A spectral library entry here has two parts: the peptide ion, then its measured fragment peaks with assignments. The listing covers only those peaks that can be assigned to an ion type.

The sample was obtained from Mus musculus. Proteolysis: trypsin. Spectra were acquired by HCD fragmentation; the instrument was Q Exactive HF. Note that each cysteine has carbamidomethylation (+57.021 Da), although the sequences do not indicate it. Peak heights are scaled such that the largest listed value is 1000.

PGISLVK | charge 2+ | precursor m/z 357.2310
127.086	221 (a2)
129.102	803 (y1-H2O)
130.086	838 (y1-NH3)
147.112	1000 (y1)
155.081	706 (b2)
240.135	140 (int(GIS-H2O))
240.169	194 (a3)
246.180	449 (y2)
258.144	299 (int(GIS))
268.164	364 (b3)
337.186	566 (b4-H2O)
355.197	390 (b4)
371.228	236 (int(GISL))
440.284	294 (a5)
446.295	333 (y4)
450.270	286 (b5-H2O)
468.281	275 (b5)
559.380	157 (y5)
616.399	833 (y6)
P(correct): 99%

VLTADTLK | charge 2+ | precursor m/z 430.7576
129.102	113 (y1-H2O)
130.086	61 (y1-NH3)
145.097	22 (int(TA-CO))
147.112	171 (y1)
155.081	41 (int(TA-H2O))
173.092	65 (int(TA))
185.164	1000 (a2)
187.143	52 (int(LT-CO))
197.127	29 (int(LT-H2O))
213.159	232 (b2)
215.138	54 (int(LT))
217.082	48 (int(DT))
260.196	115 (y2)
270.107	25 (int(TAD-H2O))
288.117	101 (int(TAD))
330.163	22 (int(DTL))
361.244	144 (y3)
372.217	64 (y7-H2O++)
389.165	144 (int(TADT))
401.200	24 (int(LTAD))
421.751	27 (prec-H2O++)
458.256	34 (y4-H2O)
476.272	97 (y4)
547.306	138 (y5)
630.344	51 (y6-H2O)
648.355	787 (y6)
743.429	106 (y7-H2O)
761.438	174 (y7)
P(correct): 99%